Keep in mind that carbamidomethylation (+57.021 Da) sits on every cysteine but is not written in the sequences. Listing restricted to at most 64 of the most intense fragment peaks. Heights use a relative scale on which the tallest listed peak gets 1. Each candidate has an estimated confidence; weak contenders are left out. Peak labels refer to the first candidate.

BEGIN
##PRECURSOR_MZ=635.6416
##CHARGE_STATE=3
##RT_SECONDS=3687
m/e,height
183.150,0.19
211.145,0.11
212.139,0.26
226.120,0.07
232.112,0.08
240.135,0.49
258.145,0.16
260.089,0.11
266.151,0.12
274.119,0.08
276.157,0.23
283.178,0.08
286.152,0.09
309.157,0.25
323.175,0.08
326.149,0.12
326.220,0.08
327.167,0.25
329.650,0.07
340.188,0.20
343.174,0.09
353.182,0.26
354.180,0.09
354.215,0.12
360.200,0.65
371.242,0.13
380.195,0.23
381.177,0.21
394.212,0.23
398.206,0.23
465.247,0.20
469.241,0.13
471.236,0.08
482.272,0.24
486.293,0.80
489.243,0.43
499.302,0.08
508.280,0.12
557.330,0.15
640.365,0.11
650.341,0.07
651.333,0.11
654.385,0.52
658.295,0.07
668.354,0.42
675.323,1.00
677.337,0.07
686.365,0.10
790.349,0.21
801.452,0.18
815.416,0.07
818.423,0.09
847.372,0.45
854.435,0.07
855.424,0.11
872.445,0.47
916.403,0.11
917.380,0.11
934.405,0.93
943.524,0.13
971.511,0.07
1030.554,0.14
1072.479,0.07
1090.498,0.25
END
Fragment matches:
- b2, 212.14
- int SGD, 260.09
- b3-NH3, 266.15
- b3, 283.18
- y2-NH3, 286.15
- a4, 326.22
- y5-NH3++, 329.65
- y3-NH3, 343.17
- b4, 354.22
- y3, 360.20
- b5-NH3, 465.25
- y4-H2O, 471.24
- b5, 482.27
- y4, 489.24
- b6-H2O, 650.34
- b6-NH3, 651.33
- y5-NH3, 658.30
- b6, 668.35
- y5, 675.32
- y6, 790.35
- b7, 815.42
- y7, 847.37
- b8-H2O, 854.44
- b8-NH3, 855.42
- b8, 872.45
- y8-NH3, 917.38
- y8, 934.41
- a9, 943.52
- b9, 971.51
- y10-H2O, 1072.48
- y10, 1090.50
Putative peptide: (+26.02)-KGAAQWFGVSGDWEGQR
Certainty: fairly high
Monoisotopic mass: 1903.8965 Da; Error: +3.4 ppm; Explained intensity: 53%; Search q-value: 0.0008; Protein match: Inactive rhomboid protein 2 (RHBDF2, Q6PJF5); Protein positions: 120-136; Taxon: Homo sapiens

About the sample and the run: This one is from Homo sapiens. Sample conditions: material: cells (anti-HA immunoprecipitate); genotype: HA-iRhom2 wild type; treatment: KRAS G12V expression; medium: DMEM high glucose with 10% FBS; extract: anti-HA pull-down, on-bead tryptic digest. For digestion, trypsin was used. Instrument used: Q Exactive. Fragmentation used: HCD.